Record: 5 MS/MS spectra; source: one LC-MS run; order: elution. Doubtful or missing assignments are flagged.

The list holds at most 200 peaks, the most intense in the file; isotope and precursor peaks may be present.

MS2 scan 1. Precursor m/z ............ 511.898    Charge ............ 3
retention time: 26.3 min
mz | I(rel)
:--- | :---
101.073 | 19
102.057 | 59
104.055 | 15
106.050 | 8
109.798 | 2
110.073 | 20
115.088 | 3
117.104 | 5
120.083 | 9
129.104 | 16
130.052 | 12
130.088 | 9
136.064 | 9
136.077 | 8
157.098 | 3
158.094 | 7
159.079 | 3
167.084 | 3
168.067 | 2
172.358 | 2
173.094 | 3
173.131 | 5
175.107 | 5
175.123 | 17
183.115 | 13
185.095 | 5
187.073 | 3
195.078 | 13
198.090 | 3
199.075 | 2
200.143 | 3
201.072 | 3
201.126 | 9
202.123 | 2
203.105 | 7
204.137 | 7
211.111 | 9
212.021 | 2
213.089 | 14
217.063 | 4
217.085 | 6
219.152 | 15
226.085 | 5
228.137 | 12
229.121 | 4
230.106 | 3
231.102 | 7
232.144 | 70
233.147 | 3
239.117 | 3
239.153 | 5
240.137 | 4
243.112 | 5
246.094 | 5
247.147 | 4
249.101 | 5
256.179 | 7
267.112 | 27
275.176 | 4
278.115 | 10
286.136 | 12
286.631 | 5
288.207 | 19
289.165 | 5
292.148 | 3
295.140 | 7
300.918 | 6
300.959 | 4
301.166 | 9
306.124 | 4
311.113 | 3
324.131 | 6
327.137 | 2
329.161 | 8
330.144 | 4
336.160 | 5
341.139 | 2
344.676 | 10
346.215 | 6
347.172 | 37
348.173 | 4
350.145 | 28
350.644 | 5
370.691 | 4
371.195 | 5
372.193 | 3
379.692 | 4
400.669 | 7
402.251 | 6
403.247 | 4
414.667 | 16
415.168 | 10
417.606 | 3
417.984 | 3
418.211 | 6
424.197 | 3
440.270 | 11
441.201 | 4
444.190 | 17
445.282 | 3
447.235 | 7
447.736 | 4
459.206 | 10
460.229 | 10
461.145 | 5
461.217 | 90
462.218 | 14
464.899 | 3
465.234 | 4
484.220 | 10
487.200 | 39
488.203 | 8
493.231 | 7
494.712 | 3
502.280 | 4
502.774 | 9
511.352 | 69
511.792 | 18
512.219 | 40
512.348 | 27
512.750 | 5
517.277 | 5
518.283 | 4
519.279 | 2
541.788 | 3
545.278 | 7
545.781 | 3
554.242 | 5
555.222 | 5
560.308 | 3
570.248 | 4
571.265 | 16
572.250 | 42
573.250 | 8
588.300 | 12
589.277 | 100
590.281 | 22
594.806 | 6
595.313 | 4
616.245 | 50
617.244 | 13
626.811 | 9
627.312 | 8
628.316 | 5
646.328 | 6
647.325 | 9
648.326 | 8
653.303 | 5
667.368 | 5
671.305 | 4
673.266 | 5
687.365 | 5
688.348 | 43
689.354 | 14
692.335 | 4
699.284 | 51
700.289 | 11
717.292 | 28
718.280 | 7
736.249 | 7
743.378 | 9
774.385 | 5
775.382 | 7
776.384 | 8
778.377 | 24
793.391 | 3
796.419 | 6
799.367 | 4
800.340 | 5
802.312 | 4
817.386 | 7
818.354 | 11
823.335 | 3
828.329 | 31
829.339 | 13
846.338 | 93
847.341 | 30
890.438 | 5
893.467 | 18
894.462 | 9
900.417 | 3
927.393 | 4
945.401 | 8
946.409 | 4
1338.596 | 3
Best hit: HEGYETEVQNN[Deamidated]GR
Confidence: 99%
Order taken from the database: H1-E2
Explained peaks: 175.123 y1, 232.144 y2, 347.172 y3, 461.217 y4, 589.277 y5, 295.140 y5++, 688.348 y6, 344.676 y6++, 817.386 y7, 267.112 b2, 324.131 b3, 487.200 b4, 616.245 b5, 717.292 b6, 846.338 b7, 945.401 b8, 158.094 y1-NH3, 329.161 y3-H2O, 330.144 y3-NH3, 444.190 y4-NH3, 572.250 y5-NH3, 286.631 y5-NH3++, 336.160 y6-NH3++, 249.101 b2-H2O, 306.124 b3-H2O, 699.284 b6-H2O, 350.145 b6-H2O++, 828.329 b7-H2O, 414.667 b7-H2O++, 927.393 b8-H2O, 239.117 a2, 459.206 a4, 159.079 internal EG-CO, 187.073 internal EG, 200.143 internal VQ-CO, 201.126 internal EV-CO, 203.105 internal ET-CO, 211.111 internal EV-H2O, 213.089 internal ET-H2O, 228.137 internal VQ, 229.121 internal EV, 231.102 internal ET, 243.112 internal QN, 101.073 immonium Q, 102.057 immonium E, 110.073 immonium H, 136.077 immonium Y, 233.147 y2 isotope, 348.173 y3 isotope, 350.644 b6-H2O++ isotope, 415.168 b7-H2O++ isotope, 462.218 y4 isotope, 488.203 b4 isotope, 573.250 y5-NH3 isotope, 590.281 y5 isotope, 617.244 b5 isotope, 689.354 y6 isotope, 700.289 b6-H2O isotope, 829.339 b7-H2O isotope, 847.341 b7 isotope, 946.409 b8 isotope

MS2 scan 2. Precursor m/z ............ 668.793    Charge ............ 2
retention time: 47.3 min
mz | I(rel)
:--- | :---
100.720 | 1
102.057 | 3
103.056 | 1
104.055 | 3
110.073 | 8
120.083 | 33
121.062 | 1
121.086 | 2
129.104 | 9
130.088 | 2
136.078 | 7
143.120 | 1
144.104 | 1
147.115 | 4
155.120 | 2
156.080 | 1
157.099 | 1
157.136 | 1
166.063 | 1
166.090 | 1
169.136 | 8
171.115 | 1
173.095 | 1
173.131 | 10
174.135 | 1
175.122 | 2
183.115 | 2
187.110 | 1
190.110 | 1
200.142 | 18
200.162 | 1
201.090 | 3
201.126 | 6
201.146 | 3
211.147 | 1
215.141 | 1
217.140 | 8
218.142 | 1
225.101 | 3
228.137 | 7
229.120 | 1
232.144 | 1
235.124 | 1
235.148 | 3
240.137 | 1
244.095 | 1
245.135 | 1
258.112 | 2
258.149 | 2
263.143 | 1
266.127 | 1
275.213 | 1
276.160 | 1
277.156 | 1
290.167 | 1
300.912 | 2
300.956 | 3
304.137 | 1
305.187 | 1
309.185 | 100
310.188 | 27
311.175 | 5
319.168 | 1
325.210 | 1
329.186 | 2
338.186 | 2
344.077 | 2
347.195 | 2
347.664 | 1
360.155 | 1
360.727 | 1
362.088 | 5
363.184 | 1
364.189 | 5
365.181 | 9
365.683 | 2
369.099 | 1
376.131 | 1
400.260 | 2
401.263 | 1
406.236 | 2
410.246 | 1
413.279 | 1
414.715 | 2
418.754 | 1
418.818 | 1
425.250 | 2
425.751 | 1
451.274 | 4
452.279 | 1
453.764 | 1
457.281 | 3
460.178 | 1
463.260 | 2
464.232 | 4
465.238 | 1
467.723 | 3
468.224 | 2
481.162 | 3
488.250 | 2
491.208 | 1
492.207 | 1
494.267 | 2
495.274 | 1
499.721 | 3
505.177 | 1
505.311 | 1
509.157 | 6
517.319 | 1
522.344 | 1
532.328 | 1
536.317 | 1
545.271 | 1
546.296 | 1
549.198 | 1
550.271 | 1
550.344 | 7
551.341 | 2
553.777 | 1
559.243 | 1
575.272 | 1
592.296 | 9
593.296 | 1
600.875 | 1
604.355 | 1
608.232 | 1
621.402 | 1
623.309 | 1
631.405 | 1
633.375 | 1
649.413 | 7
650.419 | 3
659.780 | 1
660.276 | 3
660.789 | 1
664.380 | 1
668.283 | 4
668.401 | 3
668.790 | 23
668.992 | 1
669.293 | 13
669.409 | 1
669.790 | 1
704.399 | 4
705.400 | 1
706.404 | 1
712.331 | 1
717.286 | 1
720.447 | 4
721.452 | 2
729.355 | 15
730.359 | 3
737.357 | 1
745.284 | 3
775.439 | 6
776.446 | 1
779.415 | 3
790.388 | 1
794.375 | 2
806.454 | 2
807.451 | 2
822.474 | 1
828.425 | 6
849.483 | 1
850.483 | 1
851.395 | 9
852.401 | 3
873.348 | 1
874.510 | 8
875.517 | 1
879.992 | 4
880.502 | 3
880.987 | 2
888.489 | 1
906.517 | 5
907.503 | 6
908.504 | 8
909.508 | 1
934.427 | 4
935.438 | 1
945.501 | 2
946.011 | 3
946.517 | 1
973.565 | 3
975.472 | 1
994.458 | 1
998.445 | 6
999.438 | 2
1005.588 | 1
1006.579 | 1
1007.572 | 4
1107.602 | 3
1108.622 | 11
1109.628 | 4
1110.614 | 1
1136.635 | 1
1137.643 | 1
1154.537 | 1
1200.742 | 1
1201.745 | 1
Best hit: C[Pyro-carbamidomethyl]SMFVHQTMGR
Confidence: 70%
Explained peaks: 175.122 y1, 232.144 y2, 363.184 y3, 464.232 y4, 592.296 y5, 729.355 y6, 365.181 y6++, 828.425 y7, 414.715 y7++, 488.250 y8++, 553.777 y9++, 362.088 b3, 509.157 b4, 608.232 b5, 745.284 b6, 873.348 b7, 575.272 y5-NH3, 712.331 y6-NH3, 344.077 b3-H2O, 481.162 a4, 659.780 precursor-H2O++, 660.276 precursor-NH3++, 668.790 precursor++, 104.055 immonium M, 110.073 immonium H, 120.083 immonium F, 121.086 immonium F isotope, 365.683 y6++ isotope, 465.238 y4 isotope, 593.296 y5 isotope, 669.293 precursor++ isotope, 669.790 precursor++ 2nd isotope, 730.359 y6 isotope

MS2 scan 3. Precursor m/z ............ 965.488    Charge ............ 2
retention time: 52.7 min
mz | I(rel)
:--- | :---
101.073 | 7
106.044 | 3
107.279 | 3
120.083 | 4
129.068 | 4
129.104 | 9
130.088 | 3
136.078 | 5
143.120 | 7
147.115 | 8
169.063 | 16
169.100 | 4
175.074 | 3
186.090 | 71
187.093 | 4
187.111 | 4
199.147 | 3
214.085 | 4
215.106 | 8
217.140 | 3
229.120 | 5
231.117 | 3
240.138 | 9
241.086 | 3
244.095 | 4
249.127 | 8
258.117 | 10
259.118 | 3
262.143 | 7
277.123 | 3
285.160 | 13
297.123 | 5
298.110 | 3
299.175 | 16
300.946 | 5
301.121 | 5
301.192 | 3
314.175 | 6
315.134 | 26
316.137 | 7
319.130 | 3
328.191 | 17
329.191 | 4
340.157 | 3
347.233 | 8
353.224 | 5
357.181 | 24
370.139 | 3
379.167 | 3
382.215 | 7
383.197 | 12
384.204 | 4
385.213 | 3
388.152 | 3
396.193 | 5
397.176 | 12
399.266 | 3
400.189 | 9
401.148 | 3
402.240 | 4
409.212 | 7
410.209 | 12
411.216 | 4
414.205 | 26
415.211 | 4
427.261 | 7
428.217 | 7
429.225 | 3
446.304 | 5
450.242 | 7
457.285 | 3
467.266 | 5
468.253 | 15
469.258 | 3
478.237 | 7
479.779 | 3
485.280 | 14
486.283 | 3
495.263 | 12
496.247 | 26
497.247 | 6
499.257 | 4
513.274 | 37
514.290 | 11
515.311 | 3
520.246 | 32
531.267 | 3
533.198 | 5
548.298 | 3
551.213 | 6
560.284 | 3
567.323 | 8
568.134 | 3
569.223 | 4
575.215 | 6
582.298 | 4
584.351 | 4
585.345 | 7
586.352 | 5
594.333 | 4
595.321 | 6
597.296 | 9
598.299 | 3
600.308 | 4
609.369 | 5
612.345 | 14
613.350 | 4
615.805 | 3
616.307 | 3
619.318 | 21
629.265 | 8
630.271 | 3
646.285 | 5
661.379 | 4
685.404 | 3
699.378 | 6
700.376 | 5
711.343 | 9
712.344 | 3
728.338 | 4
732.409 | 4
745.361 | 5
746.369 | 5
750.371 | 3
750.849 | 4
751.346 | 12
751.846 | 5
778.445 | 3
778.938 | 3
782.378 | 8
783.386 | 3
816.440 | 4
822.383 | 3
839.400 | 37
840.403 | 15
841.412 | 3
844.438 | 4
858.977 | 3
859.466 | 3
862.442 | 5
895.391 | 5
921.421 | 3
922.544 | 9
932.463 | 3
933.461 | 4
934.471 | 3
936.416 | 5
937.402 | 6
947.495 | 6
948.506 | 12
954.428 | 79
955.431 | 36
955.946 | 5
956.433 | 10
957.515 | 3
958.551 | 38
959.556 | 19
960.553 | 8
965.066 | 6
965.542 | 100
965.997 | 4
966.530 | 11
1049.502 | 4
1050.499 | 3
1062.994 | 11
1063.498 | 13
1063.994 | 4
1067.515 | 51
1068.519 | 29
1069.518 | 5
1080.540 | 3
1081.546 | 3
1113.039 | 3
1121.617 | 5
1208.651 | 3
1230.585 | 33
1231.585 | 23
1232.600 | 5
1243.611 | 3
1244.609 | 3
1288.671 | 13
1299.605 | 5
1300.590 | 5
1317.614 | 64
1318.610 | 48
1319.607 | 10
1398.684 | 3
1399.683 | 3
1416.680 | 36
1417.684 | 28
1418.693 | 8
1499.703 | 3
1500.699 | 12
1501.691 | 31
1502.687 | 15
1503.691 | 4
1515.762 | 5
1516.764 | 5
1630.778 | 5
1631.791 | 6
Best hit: GQLDVVSYIN[Deamidated]GANTSFDK as its M+1 isotope
Confidence: 90%
Species: Carnobacterium maltaromaticum; Order taken from the database: G1-Q2
Explained peaks: 147.115 y1, 262.143 y2, 409.212 y3, 496.247 y4, 597.296 y5, 711.343 y6, 782.378 y7, 839.400 y8, 954.428 y9, 1067.515 y10, 1230.585 y11, 1317.614 y12, 1416.680 y13, 1515.762 y14, 1630.778 y15, 186.090 b2, 299.175 b3, 414.205 b4, 513.274 b5, 612.345 b6, 699.378 b7, 862.442 b8, 129.104 y1-H2O, 130.088 y1-NH3, 478.237 y4-H2O, 936.416 y9-H2O, 937.402 y9-NH3, 1049.502 y10-H2O, 1299.605 y12-H2O, 1300.590 y12-NH3, 1398.684 y13-H2O, 169.063 b2-NH3, 396.193 b4-H2O, 397.176 b4-NH3, 495.263 b5-H2O, 594.333 b6-H2O, 595.321 b6-NH3, 844.438 b8-H2O, 957.515 b9-H2O, 485.280 a5, 584.351 a6, 129.068 internal GA, 169.100 internal VS-H2O, 187.111 internal VS, 199.147 internal VV, 215.106 internal DV, 229.120 internal LD, 244.095 internal N[Deamidated]GA, 314.175 internal DVV, 328.191 internal LDV, 357.181 internal QLD, 427.261 internal LDVV, 101.073 immonium Q, 120.083 immonium F, 136.078 immonium Y, 187.093 b2 isotope, 329.191 internal LDV isotope, 415.211 b4 isotope, 486.283 a5 isotope, 497.247 y4 isotope, 598.299 y5 isotope, 613.350 b6 isotope, 700.376 b7 isotope, 712.344 y6 isotope, 783.386 y7 isotope, 840.403 y8 isotope, 841.412 y8 2nd isotope, 955.431 y9 isotope, 956.433 y9 2nd isotope, 1050.499 y10-H2O isotope, 1068.519 y10 isotope, 1069.518 y10 2nd isotope, 1231.585 y11 isotope, 1318.610 y12 isotope, 1319.607 y12 2nd isotope, 1399.683 y13-H2O isotope, 1417.684 y13 isotope, 1418.693 y13 2nd isotope, 1516.764 y14 isotope, 1631.791 y15 isotope

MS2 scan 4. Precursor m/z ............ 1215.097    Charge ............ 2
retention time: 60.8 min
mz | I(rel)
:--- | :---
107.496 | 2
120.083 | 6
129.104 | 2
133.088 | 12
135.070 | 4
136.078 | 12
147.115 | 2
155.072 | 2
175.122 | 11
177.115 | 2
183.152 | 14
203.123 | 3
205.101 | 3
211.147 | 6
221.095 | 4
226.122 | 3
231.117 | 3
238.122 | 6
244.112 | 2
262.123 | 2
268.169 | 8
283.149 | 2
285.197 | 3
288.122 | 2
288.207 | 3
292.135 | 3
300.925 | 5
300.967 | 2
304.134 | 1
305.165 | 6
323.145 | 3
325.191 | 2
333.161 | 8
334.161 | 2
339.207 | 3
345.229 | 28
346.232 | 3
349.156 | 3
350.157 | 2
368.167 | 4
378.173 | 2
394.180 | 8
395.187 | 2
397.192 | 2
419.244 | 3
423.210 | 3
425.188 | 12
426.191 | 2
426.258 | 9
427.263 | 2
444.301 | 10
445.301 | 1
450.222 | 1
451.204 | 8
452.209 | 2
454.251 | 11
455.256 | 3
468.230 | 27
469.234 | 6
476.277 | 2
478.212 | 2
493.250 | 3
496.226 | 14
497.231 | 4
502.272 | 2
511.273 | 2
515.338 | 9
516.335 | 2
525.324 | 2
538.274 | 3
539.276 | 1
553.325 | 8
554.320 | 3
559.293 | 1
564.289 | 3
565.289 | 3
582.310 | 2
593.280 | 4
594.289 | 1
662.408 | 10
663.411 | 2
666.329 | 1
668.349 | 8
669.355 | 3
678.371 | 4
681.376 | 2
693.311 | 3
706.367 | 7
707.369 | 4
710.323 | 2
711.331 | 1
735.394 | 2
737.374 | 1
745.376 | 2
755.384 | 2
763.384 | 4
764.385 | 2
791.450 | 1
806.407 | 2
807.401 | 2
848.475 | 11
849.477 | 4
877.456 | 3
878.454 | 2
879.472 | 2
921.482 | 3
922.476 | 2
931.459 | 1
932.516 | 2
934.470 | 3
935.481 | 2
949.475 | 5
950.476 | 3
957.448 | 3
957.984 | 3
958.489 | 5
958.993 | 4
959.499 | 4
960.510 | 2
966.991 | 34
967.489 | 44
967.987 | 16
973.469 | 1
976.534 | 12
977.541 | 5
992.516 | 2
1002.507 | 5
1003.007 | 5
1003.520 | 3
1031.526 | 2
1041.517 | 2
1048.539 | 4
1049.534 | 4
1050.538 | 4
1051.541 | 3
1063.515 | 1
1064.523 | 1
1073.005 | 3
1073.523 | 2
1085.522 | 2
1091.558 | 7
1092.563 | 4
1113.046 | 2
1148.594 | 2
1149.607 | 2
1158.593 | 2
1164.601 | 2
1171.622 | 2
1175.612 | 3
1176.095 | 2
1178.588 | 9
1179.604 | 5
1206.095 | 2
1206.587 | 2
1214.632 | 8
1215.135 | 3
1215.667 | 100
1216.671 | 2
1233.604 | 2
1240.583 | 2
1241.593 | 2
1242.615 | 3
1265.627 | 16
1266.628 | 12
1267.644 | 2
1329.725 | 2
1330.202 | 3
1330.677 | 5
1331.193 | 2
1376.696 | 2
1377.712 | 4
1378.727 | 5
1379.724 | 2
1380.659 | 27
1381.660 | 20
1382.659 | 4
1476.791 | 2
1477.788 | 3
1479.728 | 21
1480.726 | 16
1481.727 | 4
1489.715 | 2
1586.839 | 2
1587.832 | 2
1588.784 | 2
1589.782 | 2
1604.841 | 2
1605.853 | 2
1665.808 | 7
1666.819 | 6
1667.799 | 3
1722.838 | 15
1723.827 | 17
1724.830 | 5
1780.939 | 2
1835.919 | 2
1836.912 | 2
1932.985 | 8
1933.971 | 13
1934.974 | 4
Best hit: GFYGAPIGWVDSSDQGEFAVGIR as its M+1 isotope
Confidence: 99%
Species: Carnobacterium maltaromaticum; Order taken from the database: G1-F2
Explained peaks: 175.122 y1, 288.207 y2, 345.229 y3, 444.301 y4, 515.338 y5, 662.408 y6, 791.450 y7, 848.475 y8, 976.534 y9, 1091.558 y10, 1178.588 y11, 1265.627 y12, 1380.659 y13, 1479.728 y14, 1665.808 y15, 1722.838 y16, 1835.919 y17, 1932.985 y18, 966.991 y18++, 1002.507 y19++, 205.101 b2, 368.167 b3, 425.188 b4, 496.226 b5, 593.280 b6, 706.367 b7, 763.384 b8, 949.475 b9, 1048.539 b10, 957.984 y18-H2O++, 478.212 b5-H2O, 745.376 b8-H2O, 931.459 b9-H2O, 397.192 a4, 468.230 a5, 565.289 a6, 678.371 a7, 735.394 a8, 1206.095 precursor-NH3++, 183.152 internal PI-CO, 211.147 internal PI, 221.095 internal YG, 226.122 internal GAP, 244.112 internal GW, 268.169 internal PIG, 292.135 internal YGA, 339.207 internal GAPI, 454.251 internal PIGW, 553.325 internal PIGWV, 668.349 internal PIGWVD, 120.083 immonium F, 136.078 immonium Y, 346.232 y3 isotope, 426.191 b4 isotope, 445.301 y4 isotope, 455.256 internal PIGW isotope, 469.234 a5 isotope, 497.231 b5 isotope, 663.411 y6 isotope, 669.355 internal PIGWVD isotope, 707.369 b7 isotope, 764.385 b8 isotope, 849.477 y8 isotope, 950.476 b9 isotope, 958.489 y18-H2O++ isotope, 958.993 y18-H2O++ 2nd isotope, 959.499 y18-H2O++ 3rd isotope, 967.489 y18++ isotope, 967.987 y18++ 2nd isotope, 977.541 y9 isotope, 1003.007 y19++ isotope, 1049.534 b10 isotope, 1050.538 b10 2nd isotope, 1051.541 b10 3rd isotope, 1092.563 y10 isotope, 1206.587 precursor-NH3++ isotope, 1266.628 y12 isotope, 1381.660 y13 isotope, 1382.659 y13 2nd isotope, 1480.726 y14 isotope, 1481.727 y14 2nd isotope, 1666.819 y15 isotope, 1723.827 y16 isotope, 1724.830 y16 2nd isotope, 1836.912 y17 isotope

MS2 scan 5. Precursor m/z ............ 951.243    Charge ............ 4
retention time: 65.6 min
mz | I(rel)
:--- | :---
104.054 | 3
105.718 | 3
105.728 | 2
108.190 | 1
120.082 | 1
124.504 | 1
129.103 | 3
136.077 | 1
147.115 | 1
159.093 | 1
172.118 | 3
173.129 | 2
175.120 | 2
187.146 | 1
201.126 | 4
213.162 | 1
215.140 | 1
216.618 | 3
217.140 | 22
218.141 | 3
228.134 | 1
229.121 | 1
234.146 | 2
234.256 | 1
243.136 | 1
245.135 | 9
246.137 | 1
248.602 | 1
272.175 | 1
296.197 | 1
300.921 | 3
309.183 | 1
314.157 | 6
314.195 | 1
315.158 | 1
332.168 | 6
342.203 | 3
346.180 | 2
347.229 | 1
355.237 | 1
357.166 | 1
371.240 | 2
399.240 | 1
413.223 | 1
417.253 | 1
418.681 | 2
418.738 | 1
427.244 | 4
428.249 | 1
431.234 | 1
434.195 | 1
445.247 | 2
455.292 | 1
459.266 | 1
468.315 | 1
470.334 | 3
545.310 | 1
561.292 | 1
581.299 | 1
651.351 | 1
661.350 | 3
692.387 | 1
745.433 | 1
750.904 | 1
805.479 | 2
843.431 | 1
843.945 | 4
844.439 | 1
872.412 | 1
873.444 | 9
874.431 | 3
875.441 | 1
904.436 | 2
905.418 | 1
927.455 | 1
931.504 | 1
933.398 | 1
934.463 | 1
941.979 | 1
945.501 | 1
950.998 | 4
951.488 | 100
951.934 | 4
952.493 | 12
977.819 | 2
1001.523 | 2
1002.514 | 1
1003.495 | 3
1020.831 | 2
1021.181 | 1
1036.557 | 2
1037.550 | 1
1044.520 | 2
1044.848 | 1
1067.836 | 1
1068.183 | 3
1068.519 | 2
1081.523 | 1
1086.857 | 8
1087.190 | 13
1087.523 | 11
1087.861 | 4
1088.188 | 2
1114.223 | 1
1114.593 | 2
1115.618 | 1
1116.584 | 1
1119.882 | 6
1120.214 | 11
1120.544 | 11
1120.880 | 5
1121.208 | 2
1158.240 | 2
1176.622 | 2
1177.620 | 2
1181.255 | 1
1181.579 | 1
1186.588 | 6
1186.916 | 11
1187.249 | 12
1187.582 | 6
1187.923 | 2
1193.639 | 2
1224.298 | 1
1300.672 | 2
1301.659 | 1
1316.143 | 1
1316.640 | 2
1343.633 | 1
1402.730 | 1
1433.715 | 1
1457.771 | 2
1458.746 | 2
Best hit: MISIVGAAEEGLAEKYDVYFDSIWLKPN[Deamidated]GEQLSK
Confidence: 85%
Species: Carnobacterium maltaromaticum; Order taken from the database: A7-E10, G11-L12, A13-D21, S22-I23, P27-N28, G29-Q31
Explained peaks: 147.115 y1, 234.146 y2, 347.229 y3, 661.350 y6, 873.444 y8, 1001.523 y9, 1114.593 y10, 1300.672 y11, 750.904 y13++, 1316.143 y22++, 934.463 y24+++, 1067.836 y28+++, 1086.857 y29+++, 1119.882 y30+++, 1186.588 y32+++, 1224.298 y33+++, 245.135 b2, 332.168 b3, 445.247 b4, 129.103 y1-H2O, 314.157 b3-H2O, 427.244 b4-H2O, 217.140 a2, 417.253 a4, 228.134 internal VGA, 104.054 immonium M, 120.082 immonium F, 136.077 immonium Y, 159.093 immonium W, 218.141 a2 isotope, 246.137 b2 isotope, 315.158 b3-H2O isotope, 428.249 b4-H2O isotope, 1087.190 y29+++ isotope, 1087.523 y29+++ 2nd isotope, 1087.861 y29+++ 3rd isotope, 1120.214 y30+++ isotope, 1120.544 y30+++ 2nd isotope, 1120.880 y30+++ 3rd isotope, 1186.916 y32+++ isotope, 1187.249 y32+++ 2nd isotope, 1187.582 y32+++ 3rd isotope, 1316.640 y22++ isotope

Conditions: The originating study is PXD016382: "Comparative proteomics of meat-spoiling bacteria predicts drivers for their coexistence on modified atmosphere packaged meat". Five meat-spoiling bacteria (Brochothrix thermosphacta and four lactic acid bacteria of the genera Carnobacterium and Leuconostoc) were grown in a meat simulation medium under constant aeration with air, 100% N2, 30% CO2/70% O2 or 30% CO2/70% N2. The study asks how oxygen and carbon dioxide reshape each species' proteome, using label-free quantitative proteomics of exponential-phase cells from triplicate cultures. Experimental condition: material: bacterial cells; medium: meat simulation medium; time: exponential growth phase. Proteolytic enzyme: trypsin. Instrument and fragmentation method: Q Exactive HF-X, HCD.